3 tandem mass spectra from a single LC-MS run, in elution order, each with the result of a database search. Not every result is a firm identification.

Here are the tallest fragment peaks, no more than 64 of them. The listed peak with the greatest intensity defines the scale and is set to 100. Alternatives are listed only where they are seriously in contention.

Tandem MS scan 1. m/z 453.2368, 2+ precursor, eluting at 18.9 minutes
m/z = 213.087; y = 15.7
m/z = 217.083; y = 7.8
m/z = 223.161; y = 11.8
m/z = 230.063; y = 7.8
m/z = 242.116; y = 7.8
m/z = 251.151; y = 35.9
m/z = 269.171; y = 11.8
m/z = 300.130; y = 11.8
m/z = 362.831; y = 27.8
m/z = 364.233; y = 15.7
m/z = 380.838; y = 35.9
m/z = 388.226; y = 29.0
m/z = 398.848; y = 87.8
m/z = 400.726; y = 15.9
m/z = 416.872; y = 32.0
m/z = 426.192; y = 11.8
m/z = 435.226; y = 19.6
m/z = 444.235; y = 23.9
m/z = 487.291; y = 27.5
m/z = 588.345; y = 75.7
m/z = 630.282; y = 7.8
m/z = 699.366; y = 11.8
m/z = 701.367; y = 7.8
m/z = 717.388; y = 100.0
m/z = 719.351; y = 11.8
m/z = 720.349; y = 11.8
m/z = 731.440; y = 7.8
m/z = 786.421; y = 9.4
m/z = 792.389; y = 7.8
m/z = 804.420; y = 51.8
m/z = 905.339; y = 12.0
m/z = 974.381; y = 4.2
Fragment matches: y3+ 388.23; y5+ 588.35; y6+ 717.39; y7+ 804.42; precursor-H2O++ 444.24; internal-SE 217.08
Match: TSETVNVR - 0.98
Mods: none; Elemental formula: C36H64N12O15; Theoretical neutral mass: 904.4614 Da; Bonds covered: 4 of 7; Protein: threonine--tRNA ligase (tars1, A0A8K9UWV6); Species: Oncorhynchus mykiss

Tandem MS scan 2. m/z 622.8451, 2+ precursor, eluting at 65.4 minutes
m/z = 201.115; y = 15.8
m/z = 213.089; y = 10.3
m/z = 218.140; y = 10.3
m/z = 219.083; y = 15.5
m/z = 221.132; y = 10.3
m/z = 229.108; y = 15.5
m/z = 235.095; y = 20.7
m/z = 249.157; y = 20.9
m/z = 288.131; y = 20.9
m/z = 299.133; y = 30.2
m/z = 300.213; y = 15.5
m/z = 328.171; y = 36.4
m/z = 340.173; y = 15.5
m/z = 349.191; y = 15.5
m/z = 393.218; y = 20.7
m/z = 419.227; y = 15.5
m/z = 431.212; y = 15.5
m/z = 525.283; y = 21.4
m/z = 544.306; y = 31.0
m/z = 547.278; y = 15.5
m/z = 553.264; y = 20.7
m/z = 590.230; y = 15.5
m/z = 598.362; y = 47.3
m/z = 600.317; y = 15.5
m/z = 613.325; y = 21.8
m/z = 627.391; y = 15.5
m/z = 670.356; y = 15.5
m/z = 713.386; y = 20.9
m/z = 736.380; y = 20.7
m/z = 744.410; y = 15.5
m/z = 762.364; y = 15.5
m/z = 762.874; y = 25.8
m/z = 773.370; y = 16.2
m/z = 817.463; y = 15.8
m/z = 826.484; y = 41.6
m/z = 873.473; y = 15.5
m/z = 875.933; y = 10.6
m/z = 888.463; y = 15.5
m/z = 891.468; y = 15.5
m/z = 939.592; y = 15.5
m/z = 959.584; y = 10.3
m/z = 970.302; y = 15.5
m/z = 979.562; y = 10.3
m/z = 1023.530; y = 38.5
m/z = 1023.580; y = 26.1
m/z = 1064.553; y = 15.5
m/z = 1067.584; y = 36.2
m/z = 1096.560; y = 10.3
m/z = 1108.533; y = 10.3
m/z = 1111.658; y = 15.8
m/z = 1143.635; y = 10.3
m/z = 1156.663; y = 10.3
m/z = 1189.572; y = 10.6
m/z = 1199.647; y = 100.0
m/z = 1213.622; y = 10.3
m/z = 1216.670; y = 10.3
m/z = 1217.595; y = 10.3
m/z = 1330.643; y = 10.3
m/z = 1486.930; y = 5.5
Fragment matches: no assignments
Match: not identified

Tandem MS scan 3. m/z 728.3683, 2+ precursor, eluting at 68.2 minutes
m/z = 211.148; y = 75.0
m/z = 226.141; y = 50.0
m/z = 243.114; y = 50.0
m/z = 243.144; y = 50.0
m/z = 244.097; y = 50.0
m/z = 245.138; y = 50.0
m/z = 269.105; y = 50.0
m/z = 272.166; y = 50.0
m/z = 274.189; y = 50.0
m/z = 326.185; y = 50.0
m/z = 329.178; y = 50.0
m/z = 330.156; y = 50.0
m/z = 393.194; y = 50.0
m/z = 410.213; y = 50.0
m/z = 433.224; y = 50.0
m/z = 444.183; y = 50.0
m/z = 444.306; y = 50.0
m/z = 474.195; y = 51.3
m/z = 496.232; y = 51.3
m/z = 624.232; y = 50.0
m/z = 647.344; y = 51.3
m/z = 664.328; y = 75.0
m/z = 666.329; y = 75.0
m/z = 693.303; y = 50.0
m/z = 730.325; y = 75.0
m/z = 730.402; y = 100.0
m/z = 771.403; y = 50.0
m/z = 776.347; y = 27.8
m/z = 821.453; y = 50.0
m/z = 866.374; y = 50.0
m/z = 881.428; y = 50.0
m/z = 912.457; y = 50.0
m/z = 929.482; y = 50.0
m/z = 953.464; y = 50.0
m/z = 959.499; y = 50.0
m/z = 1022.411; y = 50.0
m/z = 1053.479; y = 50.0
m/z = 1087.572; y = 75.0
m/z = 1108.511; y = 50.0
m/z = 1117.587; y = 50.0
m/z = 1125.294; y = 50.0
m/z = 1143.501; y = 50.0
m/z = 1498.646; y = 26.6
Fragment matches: no assignments
Match: unidentified

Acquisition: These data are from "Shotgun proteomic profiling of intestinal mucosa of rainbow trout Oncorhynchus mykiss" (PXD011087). Source species: Oncorhynchus mykiss. The sample: material: posterior intestinal mucosa; treatment: Yersinia ruckeri biotype 2 (A7959-11) bath exposure; time: 3 days post exposure; extract: FASP tryptic digest. Cleaved with trypsin. Spectra were acquired on TripleTOF 5600.